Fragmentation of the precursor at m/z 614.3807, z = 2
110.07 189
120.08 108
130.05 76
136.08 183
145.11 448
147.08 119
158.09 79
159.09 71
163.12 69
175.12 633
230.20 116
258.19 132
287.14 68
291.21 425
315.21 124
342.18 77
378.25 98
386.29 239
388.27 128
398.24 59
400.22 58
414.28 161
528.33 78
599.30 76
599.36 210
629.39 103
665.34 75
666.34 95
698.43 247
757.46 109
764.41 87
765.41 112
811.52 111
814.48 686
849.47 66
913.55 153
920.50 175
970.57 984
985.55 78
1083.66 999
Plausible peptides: {"(+144.10)-LGVGGAVLLER": 0.99}
Formula: C52[13C]3H98N15[15N]O15; Precursor mass error: -0.0 ppm; Share of listed intensity explained: 57%; Backbone bonds with an ion: 9 of 10; Organism: Mus musculus; Order not shown by the fragments: L9-E10
Ions assigned:
| m/z | ion |
|---|---|
| 175.12 | y1+ |
| 757.46 | y7+ |
| 814.48 | y8+ |
| 913.55 | y9+ |
| 970.57 | y10+ |
| 258.19 | b1+ |
| 315.21 | b2+ |
| 414.28 | b3+ |
| 528.33 | b5+ |
| 599.36 | b6+ |
| 698.43 | b7+ |
| 811.52 | b8+ |
| 158.09 | y1-NH3+ |
| 287.14 | y2-NH3+ |
| 400.22 | y3-NH3+ |
| 230.20 | a1+ |
| 386.29 | a3+ |
| 145.11 | cleaved tag |

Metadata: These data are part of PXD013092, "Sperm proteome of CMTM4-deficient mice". The origin of the sample is Mus musculus. Conditions of this sample: material: sperm; itraq mix: Cmtm4 knockout and wild type. Protease: trypsin. Instrument = Q Exactive.